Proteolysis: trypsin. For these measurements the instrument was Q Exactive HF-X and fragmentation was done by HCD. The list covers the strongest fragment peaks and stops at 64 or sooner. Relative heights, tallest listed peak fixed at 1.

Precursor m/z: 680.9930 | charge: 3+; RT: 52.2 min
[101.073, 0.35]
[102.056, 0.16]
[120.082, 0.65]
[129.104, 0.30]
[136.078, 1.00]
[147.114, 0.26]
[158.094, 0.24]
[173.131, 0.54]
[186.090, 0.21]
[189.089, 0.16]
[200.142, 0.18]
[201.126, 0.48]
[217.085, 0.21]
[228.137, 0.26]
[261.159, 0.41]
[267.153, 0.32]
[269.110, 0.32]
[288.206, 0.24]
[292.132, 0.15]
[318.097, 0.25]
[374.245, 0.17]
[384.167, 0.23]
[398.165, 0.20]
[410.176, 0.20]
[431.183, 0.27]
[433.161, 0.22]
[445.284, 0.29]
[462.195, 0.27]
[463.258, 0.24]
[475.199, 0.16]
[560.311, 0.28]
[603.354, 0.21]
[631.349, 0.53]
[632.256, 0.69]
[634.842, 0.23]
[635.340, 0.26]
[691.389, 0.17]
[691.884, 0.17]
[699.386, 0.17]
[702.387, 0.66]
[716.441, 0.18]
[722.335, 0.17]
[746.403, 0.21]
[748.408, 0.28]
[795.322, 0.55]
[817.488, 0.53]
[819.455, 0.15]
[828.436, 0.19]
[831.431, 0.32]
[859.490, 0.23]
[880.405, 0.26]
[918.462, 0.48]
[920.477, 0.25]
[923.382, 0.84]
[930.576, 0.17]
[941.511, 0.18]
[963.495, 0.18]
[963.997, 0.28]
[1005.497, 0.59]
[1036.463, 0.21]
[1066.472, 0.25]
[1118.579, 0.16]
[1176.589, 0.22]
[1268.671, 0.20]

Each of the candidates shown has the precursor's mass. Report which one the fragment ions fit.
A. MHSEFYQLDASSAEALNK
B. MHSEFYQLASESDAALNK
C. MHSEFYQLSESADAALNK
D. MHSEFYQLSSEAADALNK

Chosen: D (MHSEFYQLSSEAADALNK).

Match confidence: 99%
Peaks accounted for:
136.08: imm. Y
923.38: b_7
632.26: b_5
702.39: y_7
120.08: imm. F
1005.50: y_10
795.32: b_6
173.13: internal LS-CO
631.35: y_6
201.13: internal LS
918.46: y_9
261.16: y_2
101.07: imm. Q
269.11: b_2
831.43: y_8
129.10: y_1-H2O
445.28: y_4
560.31: y_5
462.20: b_7 2+
147.11: y_1
228.14: internal LN
1036.46: b_8
217.09: internal SE
398.17: b_6 2+
200.14: internal LN-CO
374.25: y_3
102.06: imm. E
1118.58: y_11
292.13: internal YQ
Likely co-fragmented peptide: STDEITLVTDIR [z=2] - b_2 189.09, y_2 288.21, b_4 433.16, y_5 603.35, y_6 716.44, y_7 817.49, y_8 930.58